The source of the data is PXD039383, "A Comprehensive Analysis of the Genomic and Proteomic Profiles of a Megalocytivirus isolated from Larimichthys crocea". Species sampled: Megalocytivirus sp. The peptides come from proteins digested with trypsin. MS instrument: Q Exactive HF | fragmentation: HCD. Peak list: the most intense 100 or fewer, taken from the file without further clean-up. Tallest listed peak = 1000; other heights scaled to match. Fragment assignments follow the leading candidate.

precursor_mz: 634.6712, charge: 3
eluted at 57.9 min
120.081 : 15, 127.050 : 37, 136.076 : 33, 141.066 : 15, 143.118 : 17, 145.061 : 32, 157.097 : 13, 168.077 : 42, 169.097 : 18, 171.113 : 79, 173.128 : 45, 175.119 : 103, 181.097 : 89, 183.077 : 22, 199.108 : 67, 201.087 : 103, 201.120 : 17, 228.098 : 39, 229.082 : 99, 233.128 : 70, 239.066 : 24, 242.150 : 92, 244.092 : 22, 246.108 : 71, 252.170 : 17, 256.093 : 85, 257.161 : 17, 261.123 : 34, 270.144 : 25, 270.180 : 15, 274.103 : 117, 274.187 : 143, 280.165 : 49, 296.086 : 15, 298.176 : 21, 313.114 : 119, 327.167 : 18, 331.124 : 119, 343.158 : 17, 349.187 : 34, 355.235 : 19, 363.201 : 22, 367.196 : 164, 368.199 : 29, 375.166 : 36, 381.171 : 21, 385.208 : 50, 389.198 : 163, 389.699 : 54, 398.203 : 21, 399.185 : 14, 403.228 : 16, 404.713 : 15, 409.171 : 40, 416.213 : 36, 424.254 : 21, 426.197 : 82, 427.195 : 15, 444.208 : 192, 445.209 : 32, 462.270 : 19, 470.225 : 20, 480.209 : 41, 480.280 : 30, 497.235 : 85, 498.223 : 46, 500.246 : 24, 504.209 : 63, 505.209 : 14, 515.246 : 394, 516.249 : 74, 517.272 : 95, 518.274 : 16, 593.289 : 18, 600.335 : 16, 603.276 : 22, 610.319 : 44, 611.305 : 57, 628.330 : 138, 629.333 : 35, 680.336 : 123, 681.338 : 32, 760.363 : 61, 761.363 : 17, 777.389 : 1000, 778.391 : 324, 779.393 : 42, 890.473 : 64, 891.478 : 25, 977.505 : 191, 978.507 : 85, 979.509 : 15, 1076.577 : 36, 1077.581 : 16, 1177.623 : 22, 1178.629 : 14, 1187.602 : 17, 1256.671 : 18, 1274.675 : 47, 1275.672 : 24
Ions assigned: {"175.119": "y1 +R", "274.187": "y2 +V", "403.228": "y3 +E", "517.272": "y4 +N", "680.336": "y5 +Y", "777.389": "y6 +P", "389.198": "y6++", "890.473": "y7 +L", "977.505": "y8 +S", "1076.577": "y9 +V", "1177.623": "y10 +T", "1274.675": "y11 +P", "274.103": "b2 +(cam)-DT", "331.124": "b3 +G", "444.208": "b4 +L", "515.246": "b5 +A", "628.330": "b6 +L", "257.161": "y2-NH3", "500.246": "y4-NH3", "760.363": "y6-NH3", "1256.671": "y11-H2O", "256.093": "b2-H2O", "313.114": "b3-H2O", "426.197": "b4-H2O", "497.235": "b5-H2O", "610.319": "b6-H2O", "145.061": "a1", "246.108": "a2", "416.213": "a4", "600.335": "a6", "143.118": "internal GL-CO", "171.113": "internal GL", "181.097": "internal PT-H2O", "199.108": "internal PT", "233.128": "internal PY-CO", "242.150": "internal GLA", "244.092": "internal NE", "261.123": "internal PY", "280.165": "internal PTV-H2O", "298.176": "internal PTV", "343.158": "internal NEV", "355.235": "internal GLAL", "375.166": "internal PYN", "385.208": "internal PTVS", "504.209": "internal PYNE", "603.276": "internal PYNEV", "136.076": "Imm-Y", "389.699": "y6++ isotope", "445.209": "b4 isotope", "505.209": "internal PYNE isotope", "516.249": "b5 isotope", "518.274": "y4 isotope", "629.333": "b6 isotope", "681.338": "y5 isotope", "761.363": "y6-NH3 isotope", "778.391": "y6 isotope", "779.393": "y6 2nd isotope", "891.478": "y7 isotope", "978.507": "y8 isotope", "979.509": "y8 2nd isotope", "1077.581": "y9 isotope", "1178.629": "y10 isotope", "1275.672": "y11 isotope"}
Sequence: (cam)-DTGLALPTVSLPYNEVR
Estimated probability: 40%
Alternatives: D(cam)TGLALPTVSLPYNEVR 30%
Positional isomers that this scan does not fully resolve.